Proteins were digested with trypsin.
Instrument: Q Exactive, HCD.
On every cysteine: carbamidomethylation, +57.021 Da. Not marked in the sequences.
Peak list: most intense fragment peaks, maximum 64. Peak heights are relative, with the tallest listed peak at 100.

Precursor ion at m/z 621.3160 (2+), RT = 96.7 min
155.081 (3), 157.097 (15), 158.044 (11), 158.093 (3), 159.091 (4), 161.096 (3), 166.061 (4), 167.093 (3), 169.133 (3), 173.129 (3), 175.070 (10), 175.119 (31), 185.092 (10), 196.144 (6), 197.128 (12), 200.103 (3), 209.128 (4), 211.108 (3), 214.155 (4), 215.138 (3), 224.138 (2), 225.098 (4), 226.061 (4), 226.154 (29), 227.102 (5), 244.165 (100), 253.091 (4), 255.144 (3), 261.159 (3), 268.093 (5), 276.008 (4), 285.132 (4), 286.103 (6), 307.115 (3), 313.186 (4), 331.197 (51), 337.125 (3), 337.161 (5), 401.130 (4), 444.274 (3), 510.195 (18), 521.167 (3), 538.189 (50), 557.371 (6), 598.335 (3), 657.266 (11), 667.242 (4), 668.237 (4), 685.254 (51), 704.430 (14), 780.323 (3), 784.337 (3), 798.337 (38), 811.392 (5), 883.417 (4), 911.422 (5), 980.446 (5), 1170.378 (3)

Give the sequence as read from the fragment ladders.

For precursor m/z 621.3160 and charge 2+: neutral mass 1240.617 Da.

y ions, from the C-terminus, starting at water plus a proton (19.018):
y2 244.165: +225.147 = maybe K + P; order not shown
y3 331.197: +87.032 = S
y ion 704.430: +373.233 = a gap, left open
Gap from the last y ion to MH+: 537.19 = a gap, left open

b ions: N-terminus first, starting mass one proton (1.007):
b1 158.044: +157.037 = E with the terminal +27.99
b2 286.103: +128.059 = Q
b3 401.130: +115.027 = D
b4 538.189: +137.059 = H
b5 685.254: +147.065 = F
b6 798.337: +113.083 = L/I
b7 911.422: +113.085 = L/I
Interval from the last b ion to the full peptide (MH+ less H2O): 312.19 = a gap consistent with R + R

That gives [Formyl]-EQDHFLLS<gap 225.147>; these steps do not settle the rest. Any L could be I.

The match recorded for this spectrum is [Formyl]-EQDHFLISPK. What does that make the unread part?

PK weighs 225.148, for the gap of 225.147.
The whole peptide comes to 1240.609 Da, against 1240.617 measured.

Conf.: fairly high
Fragment matches:
244.17  y2
331.20  y3
704.43  y6
158.04  b1
286.10  b2
401.13  b3
538.19  b4
685.25  b5
798.34  b6
911.42  b7
226.15  y2-H2O
313.19  y3-H2O
268.09  b2-H2O
521.17  b4-NH3
667.24  b5-H2O
780.32  b6-H2O
980.45  b8-H2O
510.20  a4
157.10  internal SP-CO
185.09  internal SP
225.10  internal DH-CO
253.09  internal DH
261.16  internal FL
285.13  internal HF